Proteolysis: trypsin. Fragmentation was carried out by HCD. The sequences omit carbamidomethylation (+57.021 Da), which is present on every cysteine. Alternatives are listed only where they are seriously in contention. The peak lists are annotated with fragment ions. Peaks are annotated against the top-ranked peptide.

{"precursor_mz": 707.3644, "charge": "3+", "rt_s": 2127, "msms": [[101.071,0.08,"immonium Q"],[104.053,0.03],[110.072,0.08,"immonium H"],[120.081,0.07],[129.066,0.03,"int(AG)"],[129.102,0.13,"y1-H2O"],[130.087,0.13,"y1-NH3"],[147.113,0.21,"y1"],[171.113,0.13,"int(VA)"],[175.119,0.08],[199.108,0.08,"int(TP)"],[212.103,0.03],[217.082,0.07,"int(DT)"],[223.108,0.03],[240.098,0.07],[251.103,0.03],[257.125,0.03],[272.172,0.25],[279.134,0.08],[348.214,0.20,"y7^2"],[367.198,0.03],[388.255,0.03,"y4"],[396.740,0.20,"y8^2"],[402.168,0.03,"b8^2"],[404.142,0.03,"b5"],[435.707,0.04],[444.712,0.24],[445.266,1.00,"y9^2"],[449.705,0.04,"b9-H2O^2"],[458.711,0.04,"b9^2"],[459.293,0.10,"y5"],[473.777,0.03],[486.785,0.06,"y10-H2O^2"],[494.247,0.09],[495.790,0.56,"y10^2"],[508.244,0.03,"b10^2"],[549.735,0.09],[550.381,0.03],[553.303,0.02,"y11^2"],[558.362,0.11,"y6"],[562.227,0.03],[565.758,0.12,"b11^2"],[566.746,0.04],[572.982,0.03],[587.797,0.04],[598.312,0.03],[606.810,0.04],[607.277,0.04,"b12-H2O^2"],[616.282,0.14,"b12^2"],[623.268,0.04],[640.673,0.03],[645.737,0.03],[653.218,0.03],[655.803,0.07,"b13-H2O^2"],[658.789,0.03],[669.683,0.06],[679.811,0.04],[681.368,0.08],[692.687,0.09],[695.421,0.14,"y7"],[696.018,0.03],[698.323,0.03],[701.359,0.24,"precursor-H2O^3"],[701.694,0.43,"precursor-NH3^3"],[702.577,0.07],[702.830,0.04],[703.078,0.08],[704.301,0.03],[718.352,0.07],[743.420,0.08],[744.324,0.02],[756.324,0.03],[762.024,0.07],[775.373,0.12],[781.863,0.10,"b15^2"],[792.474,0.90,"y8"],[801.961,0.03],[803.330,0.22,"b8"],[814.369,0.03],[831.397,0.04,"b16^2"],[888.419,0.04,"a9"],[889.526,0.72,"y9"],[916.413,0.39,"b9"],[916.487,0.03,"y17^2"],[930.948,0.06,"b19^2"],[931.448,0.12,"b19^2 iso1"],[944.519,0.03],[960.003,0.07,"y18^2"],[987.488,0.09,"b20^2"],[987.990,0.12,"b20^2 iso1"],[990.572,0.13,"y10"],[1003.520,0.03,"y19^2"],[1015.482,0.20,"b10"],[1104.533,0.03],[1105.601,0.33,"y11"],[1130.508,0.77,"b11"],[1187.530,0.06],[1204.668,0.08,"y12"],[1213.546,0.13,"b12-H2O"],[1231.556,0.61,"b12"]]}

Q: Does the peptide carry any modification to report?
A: No.

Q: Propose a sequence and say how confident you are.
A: GGSSDDRQIVDTPPHVAAGLK, 99%

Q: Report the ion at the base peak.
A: That's y9^2 at m/z 445.266, in other words the last 9 residues (PPHVAAGLK), charge 2+.